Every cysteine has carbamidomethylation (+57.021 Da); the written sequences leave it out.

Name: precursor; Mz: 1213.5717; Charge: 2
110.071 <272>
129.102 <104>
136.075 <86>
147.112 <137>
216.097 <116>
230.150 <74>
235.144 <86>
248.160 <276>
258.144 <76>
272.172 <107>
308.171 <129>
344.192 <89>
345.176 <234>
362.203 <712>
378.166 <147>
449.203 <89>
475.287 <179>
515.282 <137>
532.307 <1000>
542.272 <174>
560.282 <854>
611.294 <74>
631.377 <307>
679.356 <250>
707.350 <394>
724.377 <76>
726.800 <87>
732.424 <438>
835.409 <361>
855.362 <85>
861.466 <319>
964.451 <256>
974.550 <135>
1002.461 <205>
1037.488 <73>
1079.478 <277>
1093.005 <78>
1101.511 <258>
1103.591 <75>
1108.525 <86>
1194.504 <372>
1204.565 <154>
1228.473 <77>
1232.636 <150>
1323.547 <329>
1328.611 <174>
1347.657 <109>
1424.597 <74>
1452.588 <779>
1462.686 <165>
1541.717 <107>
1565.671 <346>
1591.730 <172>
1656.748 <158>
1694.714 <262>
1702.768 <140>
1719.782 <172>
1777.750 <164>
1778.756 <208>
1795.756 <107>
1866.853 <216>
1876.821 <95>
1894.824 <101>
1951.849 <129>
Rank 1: E[Dehydrated]IPTHFQEDDEEIETVGINTK
Match confidence: 0.85
Modified residues: dehydration on E1; Calculated monoisotopic mass: 2425.1285 Da; Precursor error: +0.1 ppm; Bond coverage: 18 of 20; Observed mass: 2425.129 Da
What each peak is: 147.11 [y1]; 248.16 [y2]; 362.20 [y3]; 475.29 [y4]; 532.31 [y5]; 631.38 [y6]; 732.42 [y7]; 861.47 [y8]; 974.55 [y9]; 1103.59 [y10]; 1232.64 [y11]; 1347.66 [y12]; 1462.69 [y13]; 1591.73 [y14]; 1719.78 [y15]; 1866.85 [y16]; 1002.46 [y17^2+]; 1101.51 [y19^2+]; 560.28 [b5]; 707.35 [b6]; 835.41 [b7]; 964.45 [b8]; 1079.48 [b9]; 1194.50 [b10]; 1323.55 [b11]; 1452.59 [b12]; 726.80 [b12^2+]; 1565.67 [b13]; 1694.71 [b14]; 1795.76 [b15]; 1894.82 [b16]; 1951.85 [b17]; 129.10 [y1-18]; 230.15 [y2-18]; 344.19 [y3-18]; 345.18 [y3-17]; 515.28 [y5-17]; 1702.77 [y15-17]; 1093.01 [y19-17^2+]; 542.27 [b5-18]; 1777.75 [b15-18]; 1876.82 [b16-18]; 679.36 [a6]; 1424.60 [a12]; 1204.57 [parent-18^2+]; 216.10 [internal-NT]; 258.14 [internal-TVG]; 611.29 [internal-PTHFQ]; 110.07 [immonium H]; 1778.76 [b15-18 iso1]

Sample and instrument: Taxonomy: Prevotella intermedia ATCC 25611 = DSM 20706. Conditions of this sample: strain: ATCC 25611. The proteins underwent trypsin digestion. Analysis was carried out on Orbitrap Fusion Lumos.